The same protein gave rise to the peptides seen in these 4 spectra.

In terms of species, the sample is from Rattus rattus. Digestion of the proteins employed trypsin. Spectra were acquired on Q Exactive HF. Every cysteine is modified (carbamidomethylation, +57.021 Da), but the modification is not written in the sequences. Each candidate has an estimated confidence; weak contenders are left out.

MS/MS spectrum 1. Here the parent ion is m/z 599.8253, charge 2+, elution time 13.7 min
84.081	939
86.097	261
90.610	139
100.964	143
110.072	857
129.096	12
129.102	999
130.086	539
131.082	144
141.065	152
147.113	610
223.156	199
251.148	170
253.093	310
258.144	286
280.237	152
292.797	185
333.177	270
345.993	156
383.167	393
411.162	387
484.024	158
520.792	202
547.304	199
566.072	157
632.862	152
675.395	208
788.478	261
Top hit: ASDHLKTLGEK - very strong
Ion assignments:
84.081	939	imm K-NH3
86.097	261	imm L/I
90.610	139	?
100.964	143	?
110.072	857	imm H
129.096	12	?
129.102	999	y1-H2O
130.086	539	y1-NH3
131.082	144	a2
141.065	152	b2-H2O
147.113	610	y1
223.156	199	internal-HL-CO
251.148	170	internal-HL
253.093	310	internal-DH
258.144	286	y2-H2O
280.237	152	?
292.797	185	?
333.177	270	y3
345.993	156	?
383.167	393	a4
411.162	387	b4
484.024	158	?
520.792	202	y9^2
547.304	199	y5
566.072	157	?
632.862	152	?
675.395	208	y6
788.478	261	y7

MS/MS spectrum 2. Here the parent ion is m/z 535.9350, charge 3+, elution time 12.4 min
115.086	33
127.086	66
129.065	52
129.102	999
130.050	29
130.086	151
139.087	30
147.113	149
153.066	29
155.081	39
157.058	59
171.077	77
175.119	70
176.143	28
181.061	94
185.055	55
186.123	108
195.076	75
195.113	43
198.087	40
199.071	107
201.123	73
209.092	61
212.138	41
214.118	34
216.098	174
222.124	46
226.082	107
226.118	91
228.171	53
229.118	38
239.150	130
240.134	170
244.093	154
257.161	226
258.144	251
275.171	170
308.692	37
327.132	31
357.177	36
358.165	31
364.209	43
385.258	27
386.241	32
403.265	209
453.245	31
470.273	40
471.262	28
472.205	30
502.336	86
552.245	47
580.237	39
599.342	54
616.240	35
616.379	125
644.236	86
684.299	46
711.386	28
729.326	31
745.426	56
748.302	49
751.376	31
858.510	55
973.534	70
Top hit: NEM(ox)NKDLENVKQK - very strong
Ion assignments:
115.086	33	?
127.086	66	?
129.065	52	?
129.102	999	y1-H2O
130.050	29	?
130.086	151	y1-NH3
139.087	30	?
147.113	149	y1
153.066	29	?
155.081	39	?
157.058	59	?
171.077	77	?
175.119	70	?
176.143	28	?
181.061	94	?
185.055	55	?
186.123	108	?
195.076	75	?
195.113	43	?
198.087	40	?
199.071	107	?
201.123	73	?
209.092	61	?
212.138	41	?
214.118	34	?
216.098	174	a2
222.124	46	?
226.082	107	b2-H2O
226.118	91	?
228.171	53	?
229.118	38	?
239.150	130	?
240.134	170	?
244.093	154	b2
257.161	226	y2-H2O
258.144	251	y2-NH3
275.171	170	y2
308.692	37	y5^2
327.132	31	b3-CH4SO
357.177	36	internal-LEN
358.165	31	?
364.209	43	y6-H2O^2
385.258	27	y3-H2O
386.241	32	y3-NH3
403.265	209	y3
453.245	31	?
470.273	40	internal-NVKQ
471.262	28	?
472.205	30	internal-DLEN
502.336	86	y4
552.245	47	?
580.237	39	?
599.342	54	y5-NH3
616.240	35	b5-NH3
616.379	125	y5
644.236	86	?
684.299	46	b6-CH4SO
711.386	28	?
729.326	31	?
745.426	56	y6
748.302	49	b6
751.376	31	?
858.510	55	y7
973.534	70	y8

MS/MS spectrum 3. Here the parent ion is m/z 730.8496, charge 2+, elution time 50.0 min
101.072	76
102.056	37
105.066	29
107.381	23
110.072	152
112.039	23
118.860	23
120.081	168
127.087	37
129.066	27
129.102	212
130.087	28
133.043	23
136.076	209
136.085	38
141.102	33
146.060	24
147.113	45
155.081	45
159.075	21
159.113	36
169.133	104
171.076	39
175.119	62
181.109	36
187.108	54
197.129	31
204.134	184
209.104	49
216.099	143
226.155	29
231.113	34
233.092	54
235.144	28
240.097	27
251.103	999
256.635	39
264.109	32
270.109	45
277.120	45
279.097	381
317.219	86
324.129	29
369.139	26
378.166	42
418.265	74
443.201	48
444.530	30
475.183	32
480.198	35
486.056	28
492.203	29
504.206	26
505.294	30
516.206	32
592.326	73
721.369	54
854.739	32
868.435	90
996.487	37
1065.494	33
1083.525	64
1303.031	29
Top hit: DYVSQFESSTLGK - very strong
Ion assignments:
101.072	76	imm Q
102.056	37	imm E
105.066	29	?
107.381	23	?
110.072	152	?
112.039	23	?
118.860	23	?
120.081	168	imm F
127.087	37	?
129.066	27	?
129.102	212	y1-H2O
130.087	28	y1-NH3
133.043	23	?
136.076	209	imm Y
136.085	38	?
141.102	33	?
146.060	24	?
147.113	45	y1
155.081	45	?
159.075	21	?
159.113	36	?
169.133	104	?
171.076	39	?
175.119	62	?
181.109	36	?
187.108	54	y2-NH3
197.129	31	?
204.134	184	y2
209.104	49	?
216.099	143	internal-SQ
226.155	29	?
231.113	34	?
233.092	54	?
235.144	28	?
240.097	27	?
251.103	999	a2
256.635	39	?
264.109	32	?
270.109	45	?
277.120	45	internal-FE
279.097	381	b2
317.219	86	y3
324.129	29	?
369.139	26	?
378.166	42	b3
418.265	74	y4
443.201	48	?
444.530	30	?
475.183	32	?
480.198	35	?
486.056	28	?
492.203	29	?
504.206	26	?
505.294	30	y5
516.206	32	?
592.326	73	y6
721.369	54	y7
854.739	32	?
868.435	90	y8
996.487	37	y9
1065.494	33	?
1083.525	64	y10
1303.031	29	?

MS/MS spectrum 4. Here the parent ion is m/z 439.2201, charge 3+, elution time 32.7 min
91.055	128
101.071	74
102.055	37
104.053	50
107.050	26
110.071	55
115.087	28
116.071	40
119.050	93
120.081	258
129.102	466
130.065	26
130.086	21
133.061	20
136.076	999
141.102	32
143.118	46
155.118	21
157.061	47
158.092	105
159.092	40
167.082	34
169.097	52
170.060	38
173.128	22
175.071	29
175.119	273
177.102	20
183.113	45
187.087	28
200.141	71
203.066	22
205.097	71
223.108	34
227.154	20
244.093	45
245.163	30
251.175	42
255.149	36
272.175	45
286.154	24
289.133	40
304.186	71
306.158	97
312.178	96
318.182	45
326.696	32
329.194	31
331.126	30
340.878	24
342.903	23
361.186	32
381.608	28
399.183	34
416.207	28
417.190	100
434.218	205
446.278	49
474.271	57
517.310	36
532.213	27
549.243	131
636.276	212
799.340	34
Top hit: AKFGLYSDQMR - very strong
Ion assignments:
91.055	128	?
101.071	74	imm Q
102.055	37	?
104.053	50	imm M
107.050	26	?
110.071	55	?
115.087	28	?
116.071	40	?
119.050	93	?
120.081	258	imm F
129.102	466	?
130.065	26	?
130.086	21	?
133.061	20	?
136.076	999	imm Y
141.102	32	?
143.118	46	?
155.118	21	?
157.061	47	?
158.092	105	y1-NH3
159.092	40	?
167.082	34	?
169.097	52	?
170.060	38	?
173.128	22	?
175.071	29	internal-SD-CO
175.119	273	y1
177.102	20	internal-FG-CO
183.113	45	b2-NH3
187.087	28	?
200.141	71	b2
203.066	22	internal-SD
205.097	71	internal-FG
223.108	34	?
227.154	20	?
244.093	45	internal-DQ
245.163	30	?
251.175	42	?
255.149	36	?
272.175	45	?
286.154	24	?
289.133	40	y2-NH3
304.186	71	?
306.158	97	y2
312.178	96	?
318.182	45	internal-FGL
326.696	32	?
329.194	31	b3-H2O
331.126	30	internal-SDQ
340.878	24	?
342.903	23	?
361.186	32	?
381.608	28	?
399.183	34	?
416.207	28	y3-H2O
417.190	100	y3-NH3
434.218	205	y3
446.278	49	internal-KFGL
474.271	57	?
517.310	36	b5
532.213	27	y4-NH3
549.243	131	y4
636.276	212	y5
799.340	34	y6

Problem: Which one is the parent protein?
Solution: Apolipoprotein A-I (Apoa1, P04639, Rattus norvegicus).

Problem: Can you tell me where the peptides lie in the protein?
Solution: DYVSQFESSTLGK (51-63), NEMNKDLENVKQK (107-119), AKFGLYSDQMR (180-190), ASDHLKTLGEK (213-223).

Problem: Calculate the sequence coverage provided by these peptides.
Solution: They cover 48 of 259 residues (19%).